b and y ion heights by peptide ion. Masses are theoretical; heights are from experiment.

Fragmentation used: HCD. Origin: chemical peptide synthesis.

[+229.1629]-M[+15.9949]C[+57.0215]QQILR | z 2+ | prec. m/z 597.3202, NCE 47
175.119	100	y1
288.203	12	y2
377.206	7	b1
401.287	7	y3
529.346	6	y4
537.236	4	b2
657.404	23	y5
665.295	3	b3
793.353	4	b4
817.435	13	y6

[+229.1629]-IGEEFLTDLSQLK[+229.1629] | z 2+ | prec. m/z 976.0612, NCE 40
343.254	55	b1
376.276	93	y1
400.276	31	b2
489.360	49	y2
529.318	70	b3
617.418	21	y3
658.361	100	b4
704.450	36	y4
776.427	3	y11^2
805.429	67	b5
817.534	35	y5
918.513	30	b6
932.561	11	y6
1019.561	10	b7
1033.609	14	y7
1134.588	62	b8
1146.693	6	y8
1247.672	10	b9
1293.762	4	y9
1334.704	6	b10
1422.804	2	y10
1462.763	4	b11
1575.847	2	b12
1608.868	3	y12

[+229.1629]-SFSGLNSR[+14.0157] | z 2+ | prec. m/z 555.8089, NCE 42
189.135	100	y1
276.167	12	y2
317.202	42	b1
390.210	6	y3
464.271	21	b2
503.294	4	y4
551.303	23	b3
560.315	10	y5
608.324	82	b4
647.347	18	y6
721.408	36	b5
794.416	18	y7
835.451	21	b6
922.483	5	b7

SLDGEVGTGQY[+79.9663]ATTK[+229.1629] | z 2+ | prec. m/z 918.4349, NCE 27
201.123	12	b2
316.150	14	b3
373.172	14	b4
376.276	51	y1
477.323	35	y2
502.214	45	b5
539.263	14	y7^2
578.371	37	y3
601.283	19	b6
618.297	13	y9^2
649.408	35	y4
667.831	48	y10^2
892.438	39	y5
1077.518	79	y7
1178.566	32	y8
1235.587	100	y9
1334.656	13	y10

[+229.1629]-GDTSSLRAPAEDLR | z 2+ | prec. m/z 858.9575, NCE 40
175.119	32	y1
287.192	2	b1
288.203	100	y2
386.203	1	y7^2
402.219	11	b2
403.230	4	y3
473.761	3	b7^2
503.266	3	b3
590.298	3	b4
657.846	3	b11^2
658.352	9	y12^2
677.330	7	b5
700.362	6	y6
715.360	12	b12^2
715.865	6	y13^2
771.400	7	y7
771.902	2	b13^2
790.414	4	b6
946.516	4	b7
1314.685	3	b11
1315.696	2	y12
1429.712	18	b12
1430.723	9	y13

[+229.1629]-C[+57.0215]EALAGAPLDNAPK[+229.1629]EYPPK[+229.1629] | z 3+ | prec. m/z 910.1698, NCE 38
285.694	1	y3^2
376.276	56	y1
390.201	25	b1
473.328	34	y2
519.243	41	b2
570.381	100	y3
590.281	57	b3
610.376	3	y6^2
658.903	54	y7^2
694.421	14	y8^2
703.365	47	b4
733.445	21	y4
751.443	22	y9^2
774.402	32	b5
808.956	2	y10^2
831.423	42	b6
862.487	5	y5
902.460	54	b7
914.024	11	y12^2
934.011	4	b14^2
949.543	2	y13^2
978.054	3	y14^2
998.532	9	b15^2
999.513	4	b8
1013.572	3	y15^2
1070.114	2	y16^2
1080.064	4	b16^2
1112.597	2	b9
1219.745	2	y6
1227.624	9	b10
1316.798	8	y7
1341.667	4	b11
1412.704	4	b12

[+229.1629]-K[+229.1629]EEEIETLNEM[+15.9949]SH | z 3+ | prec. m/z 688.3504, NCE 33
156.077	100	y1
243.109	46	y2
294.218	2	b1^2
358.739	9	b2^2
390.144	7	y3
423.260	13	b3^2
487.782	35	b4^2
519.187	3	y4
544.324	21	b5^2
587.428	2	b1
608.845	54	b6^2
633.230	3	y5
659.369	85	b7^2
715.911	40	b8^2
746.314	1	y6
772.932	57	b9^2
837.454	56	b10^2
845.513	1	b3
847.361	2	y7
910.971	8	b11^2
954.487	7	b12^2
974.556	5	b4
1087.640	4	b5
1216.682	6	b6
1317.730	3	b7
1430.814	2	b8

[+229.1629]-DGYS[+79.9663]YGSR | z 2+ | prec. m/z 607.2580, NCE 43
175.119	100	y1
262.151	8	y2
319.172	16	y3
345.197	49	b1
402.219	43	b2
482.236	24	y4
565.282	34	b3

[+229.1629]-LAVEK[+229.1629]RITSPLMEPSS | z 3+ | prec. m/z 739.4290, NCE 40
106.050	6	y1
193.082	46	y2
290.135	100	y3
343.254	25	b1
414.291	26	b2
500.334	5	b5^2
513.360	13	b3
578.384	11	b6^2
609.313	2	y11^2
634.926	4	b7^2
642.402	15	b4
685.450	10	b8^2
728.966	20	b9^2
777.493	15	b10^2
834.035	63	b11^2
899.555	26	b12^2
964.076	17	b13^2

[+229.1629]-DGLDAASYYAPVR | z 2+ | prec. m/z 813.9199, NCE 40
175.119	73	y1
274.187	3	y2
345.197	54	b1
371.240	38	y3
402.219	33	b2
442.277	22	y4
515.303	20	b3
605.341	13	y5
630.330	100	b4
701.367	36	b5
768.404	10	y6
772.404	37	b6
855.436	12	y7
859.436	49	b7
926.473	12	y8
997.510	80	y9
1022.499	22	b8
1112.537	13	y10
1185.562	13	b9
1225.621	4	y11
1256.600	6	b10
1282.643	35	y12
1452.721	2	b12

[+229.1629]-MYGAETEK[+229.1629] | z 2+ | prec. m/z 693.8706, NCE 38
361.211	100	b1
376.276	70	y1
505.318	31	y2
524.274	38	b2
581.295	26	b3
606.366	49	y3
652.333	26	b4
735.409	21	y4
781.375	43	b5
806.446	17	y5
863.467	53	y6
882.423	12	b6
1011.465	21	b7
1026.531	64	y7

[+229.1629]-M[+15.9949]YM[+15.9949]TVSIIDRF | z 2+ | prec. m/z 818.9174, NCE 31
322.187	100	y2
377.206	23	b1
437.214	6	y3
540.269	10	b2
550.298	10	y4
663.382	10	y5
687.304	3	b3
736.378	13	b10^2
750.414	19	y6
788.352	6	b4
849.483	35	y7
887.420	6	b5
950.531	19	y8
974.452	6	b6
1087.536	6	b7
1097.566	6	y9
1260.629	10	y10
1315.648	10	b9

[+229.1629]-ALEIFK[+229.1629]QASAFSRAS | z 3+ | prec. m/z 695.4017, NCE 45
106.050	6	y1
177.087	7	y2
301.207	99	b1
333.188	9	y3
414.291	47	b2
420.220	10	y4
543.334	100	b3
567.289	6	y5
580.876	25	b6^2
638.326	9	y6
641.359	2	y10^2
644.905	18	b7^2
656.418	36	b4
680.424	12	b8^2
723.940	17	b9^2
725.358	11	y7
759.458	6	b10^2
771.435	1	y12^2
796.395	13	y8
803.486	15	b5
832.992	2	b11^2
835.957	1	y13^2
876.508	4	b12^2
892.499	2	y14^2
924.453	11	y9
1281.711	2	y10
1428.780	2	y11